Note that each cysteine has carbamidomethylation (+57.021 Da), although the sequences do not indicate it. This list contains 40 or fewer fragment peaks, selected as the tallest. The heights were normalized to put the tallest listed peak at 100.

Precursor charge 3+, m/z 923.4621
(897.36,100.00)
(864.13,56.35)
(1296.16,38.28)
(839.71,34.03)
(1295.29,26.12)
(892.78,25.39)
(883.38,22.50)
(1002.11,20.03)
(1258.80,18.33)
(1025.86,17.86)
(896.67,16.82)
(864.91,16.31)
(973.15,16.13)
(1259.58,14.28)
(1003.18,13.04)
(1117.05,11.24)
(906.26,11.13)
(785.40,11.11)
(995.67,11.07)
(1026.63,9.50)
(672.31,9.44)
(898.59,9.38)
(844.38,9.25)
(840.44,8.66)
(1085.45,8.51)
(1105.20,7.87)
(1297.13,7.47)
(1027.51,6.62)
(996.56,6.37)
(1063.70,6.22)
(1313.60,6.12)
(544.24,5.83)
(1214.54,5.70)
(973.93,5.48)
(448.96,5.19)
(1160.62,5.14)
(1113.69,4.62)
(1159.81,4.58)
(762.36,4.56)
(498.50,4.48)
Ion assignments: {"y4+": 544.24, "y5+": 672.31, "y6+": 785.40}
Suggested sequence: FAK[+8.0142]DAASLESQLQDTQELLQEETR[+10.0083]
Confidence: tentative

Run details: Sample origin: Homo sapiens. Proteins were subjected to digestion with trypsin. Instrument = LTQ Orbitrap Velos. Fragment m/z values are accurate only to about 0.5.